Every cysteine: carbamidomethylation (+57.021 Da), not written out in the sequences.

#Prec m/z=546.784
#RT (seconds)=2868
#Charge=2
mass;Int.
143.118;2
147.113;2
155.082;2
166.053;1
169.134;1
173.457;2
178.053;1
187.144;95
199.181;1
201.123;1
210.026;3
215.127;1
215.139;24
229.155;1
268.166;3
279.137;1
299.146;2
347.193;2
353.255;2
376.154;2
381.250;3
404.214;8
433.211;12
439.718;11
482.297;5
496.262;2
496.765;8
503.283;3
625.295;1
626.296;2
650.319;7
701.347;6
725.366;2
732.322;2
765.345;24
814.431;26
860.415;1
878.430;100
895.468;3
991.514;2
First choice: TILDM[+15.9949]VGAEK (almost certain)
PTMs: oxidation on M5 | Calculated mass: 1091.5533 Da | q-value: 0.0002 | Source protein: DNA translocase FtsK (ftsK, A0A916NYK7) | Protein positions: 682-691 | Observed mass: 1091.553 Da | Residues the ladder does not order: A8-E9
Annotation: 878.430 y(8), 187.144 a(2), 814.431 y(8)-CH4SO, 215.139 b(2), 765.345 y(7), 439.718 y(8)++, 404.214 y(4), 650.319 y(6), 701.347 y(7)-CH4SO, 503.283 y(5), 496.262 y(9)++, 991.514 y(9), 147.113 y(1), 376.154 int. LDM[+15.9949], 347.193 y(3), 860.415 y(8)-H2O

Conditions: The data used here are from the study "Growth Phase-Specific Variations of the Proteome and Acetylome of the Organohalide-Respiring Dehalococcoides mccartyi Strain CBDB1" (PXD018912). The sample analysed here came from Dehalococcoides mccartyi CBDB1. Conditions of this sample: strain: CBDB1; material: cells; medium: carbonate-buffered synthetic medium with acetate, hydrogen and 1,2,3-trichlorobenzene. Proteins were digested with trypsin.